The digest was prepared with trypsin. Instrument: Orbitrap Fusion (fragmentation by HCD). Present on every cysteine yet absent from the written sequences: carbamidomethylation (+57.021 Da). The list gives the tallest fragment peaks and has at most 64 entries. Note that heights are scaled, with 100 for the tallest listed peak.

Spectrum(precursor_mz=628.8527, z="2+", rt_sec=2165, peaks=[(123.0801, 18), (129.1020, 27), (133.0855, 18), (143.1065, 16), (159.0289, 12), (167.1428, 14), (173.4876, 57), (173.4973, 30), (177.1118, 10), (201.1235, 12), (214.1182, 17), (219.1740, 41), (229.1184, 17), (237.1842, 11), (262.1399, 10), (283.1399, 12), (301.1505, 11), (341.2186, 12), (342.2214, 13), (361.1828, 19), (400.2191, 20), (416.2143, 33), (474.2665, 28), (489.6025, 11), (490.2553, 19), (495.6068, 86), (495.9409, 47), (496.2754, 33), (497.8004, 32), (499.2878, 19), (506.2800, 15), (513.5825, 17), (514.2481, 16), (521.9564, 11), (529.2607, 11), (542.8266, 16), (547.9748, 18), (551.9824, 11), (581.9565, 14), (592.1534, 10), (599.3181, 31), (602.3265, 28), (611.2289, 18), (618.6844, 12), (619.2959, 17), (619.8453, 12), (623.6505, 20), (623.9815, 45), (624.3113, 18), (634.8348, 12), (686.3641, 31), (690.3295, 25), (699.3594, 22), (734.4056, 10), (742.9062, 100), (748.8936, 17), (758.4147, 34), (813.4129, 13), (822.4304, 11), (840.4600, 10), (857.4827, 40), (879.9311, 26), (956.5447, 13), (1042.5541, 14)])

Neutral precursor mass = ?
1255.691 Da = 2 × (m/z − 1.00728).

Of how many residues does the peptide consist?
A total of 12 residues.

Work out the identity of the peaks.
361.1828  y3 +ADR
474.2665  y4 +L
602.3265  y5 +Q
758.4147  y7 +GV
857.4827  y8 +V
956.5447  y9 +V
542.8266  y10++ +K
301.1505  b3 +GDK
400.2191  b4 +V
499.2878  b5 +V
840.4600  y8-NH3
283.1399  b3-H2O
619.8453  precursor-H2O++

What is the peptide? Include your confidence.
1. GDKVVGVQLADR (0.99)